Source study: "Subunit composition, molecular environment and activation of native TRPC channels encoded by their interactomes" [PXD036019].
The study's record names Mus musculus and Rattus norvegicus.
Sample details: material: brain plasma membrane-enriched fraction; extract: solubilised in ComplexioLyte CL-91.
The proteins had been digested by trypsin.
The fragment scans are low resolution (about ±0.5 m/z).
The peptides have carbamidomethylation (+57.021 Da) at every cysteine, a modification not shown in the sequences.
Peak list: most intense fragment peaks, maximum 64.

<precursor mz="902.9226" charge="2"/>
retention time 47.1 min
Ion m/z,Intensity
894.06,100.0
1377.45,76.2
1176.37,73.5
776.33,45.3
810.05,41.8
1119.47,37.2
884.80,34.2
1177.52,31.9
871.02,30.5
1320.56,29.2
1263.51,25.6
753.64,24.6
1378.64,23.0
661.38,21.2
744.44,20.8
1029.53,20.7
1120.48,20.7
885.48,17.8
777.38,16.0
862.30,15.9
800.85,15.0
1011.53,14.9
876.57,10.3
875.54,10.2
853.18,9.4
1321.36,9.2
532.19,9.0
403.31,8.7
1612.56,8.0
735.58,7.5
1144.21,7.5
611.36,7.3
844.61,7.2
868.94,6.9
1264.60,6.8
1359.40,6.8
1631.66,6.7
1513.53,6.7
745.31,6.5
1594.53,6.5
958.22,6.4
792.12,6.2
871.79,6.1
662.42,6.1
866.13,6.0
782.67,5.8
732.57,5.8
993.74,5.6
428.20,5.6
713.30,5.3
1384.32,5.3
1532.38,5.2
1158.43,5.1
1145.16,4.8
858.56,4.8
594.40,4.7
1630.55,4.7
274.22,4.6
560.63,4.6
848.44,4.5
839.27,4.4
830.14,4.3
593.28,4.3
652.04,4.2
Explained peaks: 274.22: y2 | 403.31: y3 | 428.20: b4 | 532.19: y4 | 611.36: b7-H2O | 661.38: y5 | 662.42: y5 isotope | 744.44: y14-H2O 2+ | 753.64: y14 2+ | 776.33: y6 | 777.38: y6 isotope | 800.85: y15-H2O 2+ | 810.05: y15 2+ | 853.18: y16 2+ | 875.54: y7 | 894.06: precursor-H2O 2+ | 1011.53: b11-H2O | 1029.53: b11 | 1119.47: y9 | 1120.48: y9 isotope | 1158.43: y10-H2O | 1176.37: y10 | 1177.52: y10 isotope | 1263.51: y11 | 1264.60: y11 isotope | 1320.56: y12 | 1321.36: y12 isotope | 1377.45: y13 | 1378.64: y13 isotope | 1513.53: b15-H2O | 1612.56: b16-H2O
Proposed sequence: VSIQGGSGPM[+15.9949]VDEEEVR
Reliability: near certain, 99%
Could also be: none in contention
Calculated mass: 1803.8309 Da; Bonds covered: 14 of 16; Order not fixed by the main ion series: P9-M10, V16-R17